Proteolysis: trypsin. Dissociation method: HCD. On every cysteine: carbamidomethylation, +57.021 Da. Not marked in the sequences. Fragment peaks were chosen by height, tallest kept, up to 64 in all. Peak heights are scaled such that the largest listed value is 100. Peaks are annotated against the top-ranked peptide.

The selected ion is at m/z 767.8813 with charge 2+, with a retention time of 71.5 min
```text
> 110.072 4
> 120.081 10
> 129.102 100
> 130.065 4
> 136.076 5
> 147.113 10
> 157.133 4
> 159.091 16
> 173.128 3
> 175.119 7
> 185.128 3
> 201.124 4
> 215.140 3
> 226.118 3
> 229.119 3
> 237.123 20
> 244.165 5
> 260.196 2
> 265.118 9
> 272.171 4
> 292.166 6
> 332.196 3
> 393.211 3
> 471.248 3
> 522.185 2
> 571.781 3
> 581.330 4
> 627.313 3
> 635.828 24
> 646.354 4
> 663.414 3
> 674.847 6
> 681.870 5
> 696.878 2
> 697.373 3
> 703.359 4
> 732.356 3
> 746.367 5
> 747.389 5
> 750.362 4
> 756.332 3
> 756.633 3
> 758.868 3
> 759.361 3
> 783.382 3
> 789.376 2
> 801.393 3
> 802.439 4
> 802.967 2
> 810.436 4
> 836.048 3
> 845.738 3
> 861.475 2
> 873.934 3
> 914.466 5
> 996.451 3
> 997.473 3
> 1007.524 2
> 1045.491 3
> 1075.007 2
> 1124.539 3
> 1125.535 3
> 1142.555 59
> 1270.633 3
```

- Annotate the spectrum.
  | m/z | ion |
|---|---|
| 129.102 | y1-H2O |
| 1142.555 | y10 |
| 635.828 | y11²⁺ |
| 237.123 | a2 |
| 120.081 | Imm-F |
| 147.113 | y1 |
| 265.118 | b2 |
| 914.466 | y8 |
| 136.076 | Imm-Y |
| 581.330 | y5 |
| 759.361 | precursor-NH3²⁺ |
| 571.781 | y10²⁺ |
| 1045.491 | y9 |
| 1270.633 | y11 |
| 393.211 | b3 |
| 627.313 | y11-NH3²⁺ |
| 758.868 | precursor-H2O²⁺ |
| 1125.535 | y10-NH3 |
| 1124.539 | y10-H2O |
| 260.196 | y2 |

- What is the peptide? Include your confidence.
  TYKPMGFESSFLK
Reliability: 99%

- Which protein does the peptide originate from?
  Zinc finger protein Rlf (RLF, Q13129), residues 1763 to 1775.

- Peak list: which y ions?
  y1, y2, y5, y8, y9, y10 and y11.

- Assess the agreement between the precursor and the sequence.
  The mass error is -3.7 ppm, as the calculated m/z is 767.8842.

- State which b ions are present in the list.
  b2 and b3.